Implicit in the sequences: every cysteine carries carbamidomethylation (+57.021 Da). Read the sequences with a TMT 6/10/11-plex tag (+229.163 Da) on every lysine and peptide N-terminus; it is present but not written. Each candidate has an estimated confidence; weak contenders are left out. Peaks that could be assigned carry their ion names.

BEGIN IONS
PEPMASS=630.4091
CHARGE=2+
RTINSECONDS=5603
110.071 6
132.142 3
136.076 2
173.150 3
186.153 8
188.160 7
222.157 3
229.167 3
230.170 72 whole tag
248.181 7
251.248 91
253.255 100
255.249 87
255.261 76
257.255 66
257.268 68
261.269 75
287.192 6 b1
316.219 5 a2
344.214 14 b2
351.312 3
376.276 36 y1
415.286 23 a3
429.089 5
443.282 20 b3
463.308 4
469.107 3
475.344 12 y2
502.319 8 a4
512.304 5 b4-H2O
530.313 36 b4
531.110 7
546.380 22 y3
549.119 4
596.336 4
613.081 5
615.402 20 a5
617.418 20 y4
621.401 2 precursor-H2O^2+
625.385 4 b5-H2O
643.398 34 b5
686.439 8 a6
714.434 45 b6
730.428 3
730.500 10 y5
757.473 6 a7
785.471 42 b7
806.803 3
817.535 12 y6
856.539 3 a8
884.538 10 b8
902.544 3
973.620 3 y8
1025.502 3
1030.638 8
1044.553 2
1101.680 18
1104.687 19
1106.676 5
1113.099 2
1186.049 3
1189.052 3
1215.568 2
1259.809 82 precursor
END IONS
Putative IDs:
1) GGVSLAAVK, high
Molecular formula: C51[13C]8H104N12[15N]2O15; Theoretical neutral mass: 1258.8015 Da; Precursor error: +1.7 ppm; Explained intensity: 44%; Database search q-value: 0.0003; Protein: Si:ch211-103n10.5 (A0A3Q2CTK4); Location: 43-51; Neutral mass: 1258.804 Da; Order not fixed by the main ion series: none

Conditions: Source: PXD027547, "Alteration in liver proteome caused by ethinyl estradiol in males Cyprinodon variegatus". Taxon: Cyprinodon variegatus. Conditions of this sample: run type: fraction series; material: liver; sex: male; TMT mix: 5 ethinyl estradiol 100 ng/L pools and 5 solvent control (DMSO) pools; time: 7 days exposure. Proteolytic enzyme: trypsin. Data acquired on LTQ Orbitrap Elite.